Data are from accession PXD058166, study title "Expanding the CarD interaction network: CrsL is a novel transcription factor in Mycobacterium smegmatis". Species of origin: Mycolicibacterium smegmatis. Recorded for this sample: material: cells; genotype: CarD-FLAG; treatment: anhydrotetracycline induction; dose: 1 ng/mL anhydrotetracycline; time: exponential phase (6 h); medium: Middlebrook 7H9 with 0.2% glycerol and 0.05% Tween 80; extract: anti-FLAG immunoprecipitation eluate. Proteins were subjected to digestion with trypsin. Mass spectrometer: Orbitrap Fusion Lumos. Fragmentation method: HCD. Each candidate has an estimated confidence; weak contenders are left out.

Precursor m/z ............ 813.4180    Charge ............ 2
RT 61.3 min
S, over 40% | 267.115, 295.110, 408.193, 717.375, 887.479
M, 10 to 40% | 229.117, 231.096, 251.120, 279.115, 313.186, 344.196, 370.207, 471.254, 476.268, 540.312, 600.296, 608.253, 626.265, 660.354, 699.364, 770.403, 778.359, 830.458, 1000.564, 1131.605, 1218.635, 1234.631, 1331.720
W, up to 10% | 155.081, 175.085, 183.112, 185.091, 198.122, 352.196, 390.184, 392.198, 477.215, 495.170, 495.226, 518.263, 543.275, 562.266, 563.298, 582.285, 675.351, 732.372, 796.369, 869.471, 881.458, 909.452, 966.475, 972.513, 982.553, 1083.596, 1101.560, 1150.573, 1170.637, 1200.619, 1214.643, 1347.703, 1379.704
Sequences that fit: {"M[+15.9949]FLSMLGIGPSKTEV": "near certain"}
PTMs: oxidation on M1
Share of listed intensity explained: 78%
Cleavages seen: 11 of 14
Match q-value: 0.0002
Order not fixed by the main ion series: M1-F2, K12-T13, E14-V15
Peaks accounted for:
155.081	GP internal
185.091	PS internal
229.117	y_2-H2O
231.096	TE internal
267.115	a_2
295.110	b_2
313.186	PSK internal
344.196	b_3-CH4SO
370.207	GPSK internal
390.184	b_3-H2O
408.193	b_3
476.268	y_4
477.215	b_4-H2O
495.226	b_4
543.275	PSKTE internal
562.266	b_5-CH4SO
563.298	y_5
608.253	b_5-H2O
626.265	b_5
660.354	y_6
675.351	b_6-CH4SO
699.364	y_7-H2O
717.375	y_7
732.372	b_7-CH4SO
778.359	b_7-H2O
796.369	b_7
830.458	y_8
869.471	y_9-H2O
881.458	a_8
887.479	y_9
909.452	b_8
966.475	b_9
982.553	y_10-H2O
1000.564	y_10
1131.605	y_11
1200.619	y_12-H2O
1218.635	y_12
1331.720	y_13
1379.704	b_13